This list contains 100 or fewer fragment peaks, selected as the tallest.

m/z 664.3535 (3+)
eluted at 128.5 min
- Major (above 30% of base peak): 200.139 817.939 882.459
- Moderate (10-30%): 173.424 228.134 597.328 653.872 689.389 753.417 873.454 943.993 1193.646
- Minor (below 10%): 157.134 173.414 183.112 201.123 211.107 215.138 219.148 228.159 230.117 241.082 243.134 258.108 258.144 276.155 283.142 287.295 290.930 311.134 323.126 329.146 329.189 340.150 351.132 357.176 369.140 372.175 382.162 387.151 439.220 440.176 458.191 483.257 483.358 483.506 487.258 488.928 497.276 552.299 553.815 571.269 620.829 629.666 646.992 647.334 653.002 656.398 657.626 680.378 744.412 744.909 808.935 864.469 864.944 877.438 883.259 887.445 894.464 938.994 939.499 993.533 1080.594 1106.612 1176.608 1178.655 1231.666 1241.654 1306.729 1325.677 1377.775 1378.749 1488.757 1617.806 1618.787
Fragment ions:
276.16 y(2)
439.22 y(3)
552.30 y(4)
894.46 y(7)
993.53 y(8)
497.28 y(8)^2
1106.61 y(9)
553.82 y(9)^2
1193.65 y(10)
597.33 y(10)^2
1306.73 y(11)
653.87 y(11)^2
1377.78 y(12)
689.39 y(12)^2
753.42 y(13)^2
817.94 y(14)^2
882.46 y(15)^2
938.99 y(16)^2
228.13 b(2)
357.18 b(3)
258.14 y(2)-H2O
877.44 y(7)-NH3
1176.61 y(10)-NH3
680.38 y(12)-H2O^2
744.41 y(13)-H2O^2
744.91 y(13)-NH3^2
808.94 y(14)-H2O^2
873.45 y(15)-H2O^2
211.11 b(2)-NH3
340.15 b(3)-NH3
647.33 b(12)-NH3^2
200.14 a(2)
183.11 internal IS-H2O
201.12 internal IS
215.14 internal LE-CO
243.13 internal LE
258.11 internal EQ
311.13 internal EQA-H2O
329.15 internal EQA
369.14 internal EEQ-H2O
372.18 internal LEE
387.15 internal EEQ
939.50 y(16)^2 isotope
First choice: NLEEQAISLVGRELYEK (prob. 99%)
Mods: none; Elemental formula: C87H143N23O30; Monoisotopic mass: 1990.0371 Da; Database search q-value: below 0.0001; Precursor neutral mass: 1990.039 Da; Order not shown by the fragments: G11-E13, E16-K17

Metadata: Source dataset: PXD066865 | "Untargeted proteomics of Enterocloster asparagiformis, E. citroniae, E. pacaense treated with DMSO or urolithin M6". Conditions of this sample: material: cell lysate; treatment: vehicle (DMSO); time: 4 h. Peptides were generated by digestion with trypsin. The data come from Orbitrap Fusion.